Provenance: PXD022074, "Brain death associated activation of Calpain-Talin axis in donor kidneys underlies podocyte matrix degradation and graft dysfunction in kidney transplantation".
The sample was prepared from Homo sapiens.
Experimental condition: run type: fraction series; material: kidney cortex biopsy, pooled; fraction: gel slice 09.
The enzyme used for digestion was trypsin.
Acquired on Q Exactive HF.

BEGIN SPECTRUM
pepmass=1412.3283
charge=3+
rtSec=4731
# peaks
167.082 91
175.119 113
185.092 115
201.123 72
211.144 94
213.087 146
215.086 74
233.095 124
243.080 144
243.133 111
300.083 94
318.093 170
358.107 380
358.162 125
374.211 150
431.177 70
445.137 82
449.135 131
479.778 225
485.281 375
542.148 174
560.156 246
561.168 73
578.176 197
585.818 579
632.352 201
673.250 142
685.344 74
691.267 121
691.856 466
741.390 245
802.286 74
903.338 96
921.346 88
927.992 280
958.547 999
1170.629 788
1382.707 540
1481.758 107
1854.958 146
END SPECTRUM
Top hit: EMDSDIETMQQTIEDLEVASDPLYVPDPDPTKFPVNR
Estimated confidence: 0.90
Calculated mass: 4233.9610 Da
Precursor mass error: +0.5 ppm
From protein: DCC-interacting protein 13-alpha (APPL1, Q9UKG1)
Position in protein: 239-275
Protein's organism: Homo sapiens
Observed mass: 4233.963 Da
Peaks accounted for: 175.119 is y1, 185.092 is int DP-28, 211.144 is int PL, 213.087 is int DP, 233.095 is a2, 243.080 is b2-18, 243.133 is int IE, 300.083 is int DSD-18, 318.093 is int DSD, 358.107 is b3-18, 358.162 is int DIE, 431.177 is int DSDI, 445.137 is b4-18, 449.135 is int MDSD, 479.778 is y8^2+, 485.281 is y4, 578.176 is b5, 585.818 is y10^2+, 632.352 is y5, 673.250 is b6-18, 691.267 is b6, 691.856 is y12^2+, 741.390 is y13^2+, 802.286 is b7-18, 903.338 is b8-18, 921.346 is b8, 927.992 is y16^2+, 958.547 is y8, 1170.629 is y10, 1382.707 is y12, 1854.958 is y16